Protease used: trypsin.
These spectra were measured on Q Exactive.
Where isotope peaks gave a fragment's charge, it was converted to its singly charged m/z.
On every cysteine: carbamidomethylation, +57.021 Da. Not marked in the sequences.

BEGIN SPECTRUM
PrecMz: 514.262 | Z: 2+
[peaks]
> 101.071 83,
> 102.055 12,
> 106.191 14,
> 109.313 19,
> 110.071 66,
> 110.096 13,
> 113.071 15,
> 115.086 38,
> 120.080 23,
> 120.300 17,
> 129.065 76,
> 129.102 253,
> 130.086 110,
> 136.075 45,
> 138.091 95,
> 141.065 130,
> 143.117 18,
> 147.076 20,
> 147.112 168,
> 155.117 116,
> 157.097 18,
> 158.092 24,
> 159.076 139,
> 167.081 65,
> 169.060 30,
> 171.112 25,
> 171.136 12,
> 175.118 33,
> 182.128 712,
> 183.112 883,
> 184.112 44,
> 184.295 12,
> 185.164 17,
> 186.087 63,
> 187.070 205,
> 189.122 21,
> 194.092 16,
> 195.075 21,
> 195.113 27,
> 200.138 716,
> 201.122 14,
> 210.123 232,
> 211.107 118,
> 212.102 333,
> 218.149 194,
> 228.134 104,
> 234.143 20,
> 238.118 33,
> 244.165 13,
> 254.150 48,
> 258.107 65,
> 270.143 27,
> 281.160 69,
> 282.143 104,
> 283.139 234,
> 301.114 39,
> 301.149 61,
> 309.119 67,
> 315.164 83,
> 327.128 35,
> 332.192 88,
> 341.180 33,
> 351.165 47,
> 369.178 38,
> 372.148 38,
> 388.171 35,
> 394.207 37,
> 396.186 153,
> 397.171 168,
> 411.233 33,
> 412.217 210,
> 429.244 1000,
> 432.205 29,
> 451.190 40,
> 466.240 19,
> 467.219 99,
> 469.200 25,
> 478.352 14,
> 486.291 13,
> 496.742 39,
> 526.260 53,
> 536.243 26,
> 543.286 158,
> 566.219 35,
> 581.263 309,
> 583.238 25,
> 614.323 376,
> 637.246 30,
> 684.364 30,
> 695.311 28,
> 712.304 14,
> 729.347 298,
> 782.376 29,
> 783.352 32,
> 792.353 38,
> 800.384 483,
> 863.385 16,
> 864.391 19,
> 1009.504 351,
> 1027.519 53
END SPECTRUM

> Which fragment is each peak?
147.112  y1
218.149  y2
332.192  y3
429.244  y4
543.286  y5
614.323  y6
729.347  y7
800.384  y8
228.134  b2
129.102  y1-H2O
130.086  y1-NH3
201.122  y2-NH3
315.164  y3-NH3
411.233  y4-H2O
412.217  y4-NH3
526.260  y5-NH3
782.376  y8-H2O
783.352  y8-NH3
210.123  b2-H2O
211.107  b2-NH3
281.160  b3-H2O
282.143  b3-NH3
396.186  b4-H2O
397.171  b4-NH3
467.219  b5-H2O
581.263  b6-H2O
792.353  b8-H2O
101.071  a1
200.138  a2
143.117  int. VA-CO
158.092  int. AN-CO
159.076  int. AD-CO
171.112  int. VA
186.087  int. AN
187.070  int. AD
212.102  int. NP
258.107  int. ADA
283.139  int. ANP
301.114  int. DAN
372.148  int. ADAN

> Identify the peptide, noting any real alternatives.
QVADANPNAK
Confidence in the match: firm

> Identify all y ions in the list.
y1, y2, y3, y4, y5, y6, y7 and y8.